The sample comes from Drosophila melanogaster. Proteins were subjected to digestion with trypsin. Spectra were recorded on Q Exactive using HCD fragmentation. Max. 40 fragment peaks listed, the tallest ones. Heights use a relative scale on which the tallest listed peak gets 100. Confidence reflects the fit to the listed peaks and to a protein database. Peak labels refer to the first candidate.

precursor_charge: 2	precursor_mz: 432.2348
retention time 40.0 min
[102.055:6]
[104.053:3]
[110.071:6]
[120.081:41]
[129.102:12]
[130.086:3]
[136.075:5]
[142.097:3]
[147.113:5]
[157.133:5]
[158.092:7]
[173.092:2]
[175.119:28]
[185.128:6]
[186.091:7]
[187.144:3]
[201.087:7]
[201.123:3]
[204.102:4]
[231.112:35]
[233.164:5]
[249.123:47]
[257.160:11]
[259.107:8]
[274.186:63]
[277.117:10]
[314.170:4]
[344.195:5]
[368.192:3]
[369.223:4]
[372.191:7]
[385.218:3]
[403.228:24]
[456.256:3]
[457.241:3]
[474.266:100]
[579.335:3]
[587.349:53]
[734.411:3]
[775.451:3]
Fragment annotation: 175.119 -> y1 | 274.186 -> y2 | 403.228 -> y3 | 474.266 -> y4 | 587.349 -> y5 | 734.411 -> y6 | 277.117 -> b2 | 158.092 -> y1-NH3 | 257.160 -> y2-NH3 | 385.218 -> y3-H2O | 456.256 -> y4-H2O | 457.241 -> y4-NH3 | 259.107 -> b2-H2O | 372.191 -> b3-H2O | 102.055 -> a1 | 249.123 -> a2 | 157.133 -> int IA-CO | 173.092 -> int AE-CO | 185.128 -> int IA | 201.087 -> int AE | 314.170 -> int IAE | 120.081 -> immonium F
Interpretation: EFIAEVR, probability 99%
Mods: none; Molecular formula: C39H62N10O12; Error: +0.2 ppm; Intensity explained: 80%; Bond coverage: 6 of 6; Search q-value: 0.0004; Species: Drosophila melanogaster; Order not fixed by the main ion series: none